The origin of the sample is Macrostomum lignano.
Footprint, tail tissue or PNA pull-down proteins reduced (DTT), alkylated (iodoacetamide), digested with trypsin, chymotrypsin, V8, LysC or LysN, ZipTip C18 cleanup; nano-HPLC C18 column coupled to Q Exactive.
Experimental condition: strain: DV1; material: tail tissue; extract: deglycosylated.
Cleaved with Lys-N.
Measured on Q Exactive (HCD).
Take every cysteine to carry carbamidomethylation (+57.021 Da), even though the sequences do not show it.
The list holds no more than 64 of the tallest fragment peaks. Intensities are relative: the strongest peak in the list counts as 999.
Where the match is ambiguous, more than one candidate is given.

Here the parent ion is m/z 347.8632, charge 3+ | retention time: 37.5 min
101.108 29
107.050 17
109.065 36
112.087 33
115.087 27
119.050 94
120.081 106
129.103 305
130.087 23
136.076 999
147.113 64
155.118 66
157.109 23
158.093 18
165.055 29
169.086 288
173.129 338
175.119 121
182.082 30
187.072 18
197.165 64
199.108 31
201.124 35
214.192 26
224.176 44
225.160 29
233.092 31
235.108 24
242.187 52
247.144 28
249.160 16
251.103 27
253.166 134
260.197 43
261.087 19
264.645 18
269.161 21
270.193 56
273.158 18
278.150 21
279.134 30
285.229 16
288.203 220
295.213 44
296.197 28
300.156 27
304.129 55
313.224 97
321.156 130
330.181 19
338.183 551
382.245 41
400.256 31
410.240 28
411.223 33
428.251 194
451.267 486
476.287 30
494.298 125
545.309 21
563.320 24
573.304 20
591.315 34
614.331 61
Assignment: KLADYLRY [99%]
Modified residues: none; Elemental formula: C49H76N12O13; Calculated monoisotopic mass: 1040.5655 Da; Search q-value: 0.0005
Identified fragments: 101.108 a1, 112.087 immonium R-NH3, 136.076 immonium Y, 182.082 y1, 187.072 AD internal, 214.192 a2, 224.176 b2-H2O, 225.160 b2-NH3, 242.187 b2, 270.193 LR internal, 285.229 a3, 295.213 b3-H2O, 296.197 b3-NH3, 300.156 LAD internal, 313.224 b3, 321.156 y2-NH3, 338.183 y2, 400.256 a4, 410.240 b4-H2O, 411.223 b4-NH3, 428.251 b4, 451.267 y3, 563.320 a5, 573.304 b5-H2O, 591.315 b5, 614.331 y4